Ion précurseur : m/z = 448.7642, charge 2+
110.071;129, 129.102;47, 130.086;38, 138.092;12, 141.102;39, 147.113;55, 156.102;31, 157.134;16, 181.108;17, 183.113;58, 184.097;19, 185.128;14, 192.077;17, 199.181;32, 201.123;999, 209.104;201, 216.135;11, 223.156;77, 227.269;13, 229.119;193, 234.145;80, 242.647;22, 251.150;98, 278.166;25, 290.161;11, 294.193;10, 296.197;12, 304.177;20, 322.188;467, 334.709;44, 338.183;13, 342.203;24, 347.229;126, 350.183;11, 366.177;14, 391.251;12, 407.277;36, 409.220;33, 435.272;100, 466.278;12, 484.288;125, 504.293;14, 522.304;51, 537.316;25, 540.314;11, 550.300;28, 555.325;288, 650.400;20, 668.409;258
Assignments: y1 +K (147.113); y2 +S (234.145); y3 +I (347.229); y4 +H (484.288); y4 2+ (242.647); y5 +A (555.325); y5 2+ (278.166); y6 +I (668.409); y6 2+ (334.709); y7 2+ +L (391.251); b2 +DL (229.119); b3 +I (342.203); b5 +AH (550.300); y1-H2O (129.102); y1-NH3 (130.086); y2-H2O (216.135); y4-H2O (466.278); y5-H2O (537.316); y6-H2O (650.400); a2 (201.123); a5 (522.304); int. IA-CO (157.134); int. AH-CO (181.108); int. IA (185.128); int. AH (209.104); int. HI-CO (223.156); int. HI (251.150); int. IAH (322.188); int. HIS (338.183); int. AHIS (409.220); int. LIAH (435.272); imm(H) (110.071)
Call: DLIAHISK (prob. 99%)
Chemical formula: C40H69N11O12 | Theoretical neutral mass: 895.5127 Da | Explained intensity: 91% | Cleavages seen: 7 of 7 | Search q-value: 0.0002 | Neutral mass: 895.514 Da | Termini: one end was not made by the enzyme | Order not fixed by the main ion series: none

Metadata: Digested with trypsin. Fragment ions were generated by HCD.